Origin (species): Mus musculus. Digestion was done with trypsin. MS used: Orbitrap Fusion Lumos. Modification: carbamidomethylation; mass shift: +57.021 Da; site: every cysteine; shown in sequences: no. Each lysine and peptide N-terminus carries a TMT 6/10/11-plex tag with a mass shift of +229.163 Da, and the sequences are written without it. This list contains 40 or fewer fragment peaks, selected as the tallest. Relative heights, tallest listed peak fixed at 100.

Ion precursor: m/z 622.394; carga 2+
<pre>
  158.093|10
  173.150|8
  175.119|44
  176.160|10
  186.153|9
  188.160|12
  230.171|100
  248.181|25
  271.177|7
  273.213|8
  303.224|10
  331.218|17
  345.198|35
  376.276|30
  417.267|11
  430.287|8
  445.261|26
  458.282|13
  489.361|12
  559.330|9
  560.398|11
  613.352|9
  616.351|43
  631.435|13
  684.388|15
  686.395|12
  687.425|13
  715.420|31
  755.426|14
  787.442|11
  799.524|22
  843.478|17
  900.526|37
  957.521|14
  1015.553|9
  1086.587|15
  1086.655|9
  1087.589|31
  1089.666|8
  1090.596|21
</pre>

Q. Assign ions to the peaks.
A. 376.276: y(1), 489.361: y(2), 560.398: y(3), 631.435: y(4), 799.524: y(6), 331.218: b(1), 445.261: b(2), 613.352: b(4), 684.388: b(5), 755.426: b(6), 303.224: a(1), 417.267: a(2), 230.171: whole tag

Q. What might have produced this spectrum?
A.
* TNPAAALK: near certain
Apparently also in the isolation window: DLTGVQNLR [z=2] - 175.119: y(1), 458.282: b(2), 559.330: b(3), 616.351: b(4), 686.395: y(6), 715.420: b(5), 787.442: y(7), 843.478: b(6), 900.526: y(8), 957.521: b(7)